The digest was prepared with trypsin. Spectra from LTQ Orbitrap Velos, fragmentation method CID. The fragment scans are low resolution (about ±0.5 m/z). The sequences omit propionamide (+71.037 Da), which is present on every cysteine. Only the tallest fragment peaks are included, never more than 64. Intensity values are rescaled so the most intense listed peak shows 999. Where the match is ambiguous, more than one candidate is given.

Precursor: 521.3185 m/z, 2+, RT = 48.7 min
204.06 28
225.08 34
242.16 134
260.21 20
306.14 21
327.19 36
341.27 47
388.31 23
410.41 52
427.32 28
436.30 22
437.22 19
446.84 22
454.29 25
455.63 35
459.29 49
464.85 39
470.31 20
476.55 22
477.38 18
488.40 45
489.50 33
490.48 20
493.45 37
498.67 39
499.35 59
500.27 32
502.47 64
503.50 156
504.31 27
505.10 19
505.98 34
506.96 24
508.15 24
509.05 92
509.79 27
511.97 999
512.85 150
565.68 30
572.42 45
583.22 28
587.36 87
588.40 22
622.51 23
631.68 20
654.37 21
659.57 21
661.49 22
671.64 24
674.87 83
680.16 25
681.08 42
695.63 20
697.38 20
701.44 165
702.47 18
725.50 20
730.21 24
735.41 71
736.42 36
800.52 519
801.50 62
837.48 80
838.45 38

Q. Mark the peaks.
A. [(260.21, "y2"), (388.31, "y3"), (459.29, "y4"), (572.42, "y5"), (701.44, "y6"), (800.52, "y7"), (242.16, "b2"), (341.27, "b3"), (470.31, "b4"), (654.37, "b6"), (225.08, "b2-NH3"), (511.97, "precursor-H2O(2+)"), (702.47, "y6 13C"), (801.50, "y7 13C")]

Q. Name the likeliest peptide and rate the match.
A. LQVELAQLK (0.99)

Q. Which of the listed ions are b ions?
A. b2, b3, b4 and b6.

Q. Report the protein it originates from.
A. GTPase HflX (hflX, Q189Y8), residues 126 to 134.

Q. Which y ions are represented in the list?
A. y2, y3, y4, y5, y6 and y7.